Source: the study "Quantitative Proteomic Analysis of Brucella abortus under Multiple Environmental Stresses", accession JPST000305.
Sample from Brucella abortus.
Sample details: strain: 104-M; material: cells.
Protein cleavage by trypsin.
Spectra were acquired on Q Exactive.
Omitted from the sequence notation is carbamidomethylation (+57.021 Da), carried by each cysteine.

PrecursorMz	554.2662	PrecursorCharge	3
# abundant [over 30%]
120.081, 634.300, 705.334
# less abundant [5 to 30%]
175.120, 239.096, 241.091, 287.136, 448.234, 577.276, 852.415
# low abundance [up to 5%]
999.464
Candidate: ASQIFDFFAGECLR 99%
Chemical formula: C75H109N19O22S; Calculated mass: 1659.7715 Da; Mass error: +3.2 ppm; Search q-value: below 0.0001; Measured neutral mass: 1659.777 Da; Residues the ladder does not order: A1-Q3, I4-D6, C12-L13
Fragment annotation: Imm-F (120.081) | y1 (175.120) | b3 (287.136) | y3 (448.234) | y4 (577.276) | y5 (634.300) | y6 (705.334) | y7 (852.415) | y8 (999.464)